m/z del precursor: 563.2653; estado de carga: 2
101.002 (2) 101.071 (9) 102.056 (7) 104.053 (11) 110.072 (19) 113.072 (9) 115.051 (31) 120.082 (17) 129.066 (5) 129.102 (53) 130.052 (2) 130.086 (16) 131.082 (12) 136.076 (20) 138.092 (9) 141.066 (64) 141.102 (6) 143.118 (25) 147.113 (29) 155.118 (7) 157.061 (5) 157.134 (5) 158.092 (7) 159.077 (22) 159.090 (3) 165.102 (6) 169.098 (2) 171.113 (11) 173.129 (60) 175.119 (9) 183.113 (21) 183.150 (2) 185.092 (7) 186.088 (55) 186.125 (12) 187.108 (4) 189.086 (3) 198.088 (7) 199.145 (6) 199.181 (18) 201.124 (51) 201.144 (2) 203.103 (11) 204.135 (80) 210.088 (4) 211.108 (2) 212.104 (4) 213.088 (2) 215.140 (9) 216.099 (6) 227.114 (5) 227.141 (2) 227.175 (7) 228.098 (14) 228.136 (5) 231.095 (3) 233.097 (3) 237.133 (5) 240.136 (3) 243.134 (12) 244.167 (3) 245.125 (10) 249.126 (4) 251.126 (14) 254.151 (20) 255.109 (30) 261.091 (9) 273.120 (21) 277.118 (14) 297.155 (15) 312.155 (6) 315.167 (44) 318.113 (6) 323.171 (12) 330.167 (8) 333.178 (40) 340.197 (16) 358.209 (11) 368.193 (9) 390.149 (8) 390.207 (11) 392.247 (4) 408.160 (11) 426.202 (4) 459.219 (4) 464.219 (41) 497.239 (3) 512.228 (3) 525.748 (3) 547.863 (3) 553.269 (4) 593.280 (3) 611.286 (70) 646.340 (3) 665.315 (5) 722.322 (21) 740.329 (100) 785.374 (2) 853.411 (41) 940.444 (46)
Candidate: GGASLEFMEGK (near certain)
Modifications: none
Chemical formula: C48H76N12O17S
Precursor mass error: -1.0 ppm
Share of listed intensity explained: 75%
Bonds covered: 9 of 10
Source protein: Phosphoglycerate kinase (pgk, P40924)
Position in protein: 373-383
Neutral mass: 1124.516 Da
Specificity: one end was not made by the enzyme
Matched peaks: GA-CO internal = 101.07, E immonium = 102.06, M immonium = 104.05, b2 = 115.05, F immonium = 120.08, GA internal = 129.07, y1-H2O = 129.10, y1-NH3 = 130.09, AS-CO internal = 131.08, AS-H2O internal = 141.07, y1 = 147.11, a3 = 158.09, AS internal = 159.08, SL-CO internal = 173.13, SL-H2O internal = 183.11, b3 = 186.09, y2-H2O = 186.13, y2-NH3 = 187.11, GAS-H2O internal = 198.09, SL internal = 201.12, y2 = 204.14, LE-CO internal = 215.14, GAS internal = 216.10, ME-CO internal = 233.10, LE internal = 243.13, a4 = 245.13, EF-CO internal = 249.13, b4-H2O = 255.11, ME internal = 261.09, b4 = 273.12, EF internal = 277.12, SLE-H2O internal = 312.16, y3-H2O = 315.17, MEG internal = 318.11, SLE internal = 330.17, y3 = 333.18, b5-H2O = 368.19, EFM-H2O internal = 390.15, EFM internal = 408.16, y4 = 464.22, b6-H2O = 497.24, y10-H2O++ = 525.75, y5-H2O = 593.28, y5 = 611.29, y6-H2O = 722.32, y6 = 740.33, y7 = 853.41, y8 = 940.44

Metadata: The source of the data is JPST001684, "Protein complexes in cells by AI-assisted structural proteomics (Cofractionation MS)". Species: Bacillus subtilis subsp. subtilis str. 168. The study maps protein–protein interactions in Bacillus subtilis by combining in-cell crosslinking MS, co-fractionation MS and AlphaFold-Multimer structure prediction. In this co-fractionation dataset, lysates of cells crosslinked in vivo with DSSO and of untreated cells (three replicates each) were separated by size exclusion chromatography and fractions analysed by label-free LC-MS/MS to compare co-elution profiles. Recorded for this sample: strain: 168. The peptides come from proteins digested with trypsin. Recorded on Q Exactive.